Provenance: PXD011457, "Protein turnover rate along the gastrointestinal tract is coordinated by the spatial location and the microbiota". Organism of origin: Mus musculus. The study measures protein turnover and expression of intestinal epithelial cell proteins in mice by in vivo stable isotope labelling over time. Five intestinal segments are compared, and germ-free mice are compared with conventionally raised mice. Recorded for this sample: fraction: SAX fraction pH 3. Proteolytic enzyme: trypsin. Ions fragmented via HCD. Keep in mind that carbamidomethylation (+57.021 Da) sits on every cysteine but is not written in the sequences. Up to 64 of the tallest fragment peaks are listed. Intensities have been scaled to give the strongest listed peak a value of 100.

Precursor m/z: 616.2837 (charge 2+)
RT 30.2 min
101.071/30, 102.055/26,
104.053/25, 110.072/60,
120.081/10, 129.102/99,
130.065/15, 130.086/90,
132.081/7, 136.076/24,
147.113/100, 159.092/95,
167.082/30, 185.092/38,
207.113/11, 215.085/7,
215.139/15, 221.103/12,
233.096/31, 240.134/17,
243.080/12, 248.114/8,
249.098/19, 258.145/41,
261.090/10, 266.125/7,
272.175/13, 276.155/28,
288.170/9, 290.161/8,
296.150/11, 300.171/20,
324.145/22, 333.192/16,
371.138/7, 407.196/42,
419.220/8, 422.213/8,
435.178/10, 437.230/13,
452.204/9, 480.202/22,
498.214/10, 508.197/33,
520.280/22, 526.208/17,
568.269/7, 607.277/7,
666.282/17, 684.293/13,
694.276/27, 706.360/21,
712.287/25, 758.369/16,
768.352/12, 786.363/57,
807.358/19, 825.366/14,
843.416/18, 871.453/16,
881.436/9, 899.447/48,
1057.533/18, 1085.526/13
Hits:
* EMQHWIMEK (0.99)
Modified residues: none
Calculated mass: 1230.5525 Da
Precursor mass error: +0.2 ppm
Intensity explained: 68%
Bonds covered: 7 of 8
Source protein: 45 kDa calcium-binding protein (Sdf4, Q61112)
Residues: 121-129
Organism: Mus musculus
Observed mass: 1230.553 Da
Residues the ladder does not order: E1-M2
Interpreted peaks:
immonium Q: 101.071
a1: 102.055
immonium M: 104.053
immonium H: 110.072
y1-H2O: 129.102
y1-NH3: 130.086
y1: 147.113
immonium W: 159.092
a2: 233.096
b2-H2O: 243.080
y2-H2O: 258.145
b2: 261.090
int. QH: 266.125
int. WI-CO: 272.175
y2: 276.155
int. HW-CO: 296.150
int. WI: 300.171
int. HW: 324.145
b3-H2O: 371.138
y3: 407.196
y6^2: 422.213
int. HWI: 437.230
int. QHW: 452.204
a4: 498.214
b4-H2O: 508.197
y4: 520.280
b4: 526.208
int. HWIM: 568.269
prec-H2O^2: 607.277
a5: 684.293
b5-H2O: 694.276
y5: 706.360
b5: 712.287
b6-H2O: 807.358
b6: 825.366
y6: 843.416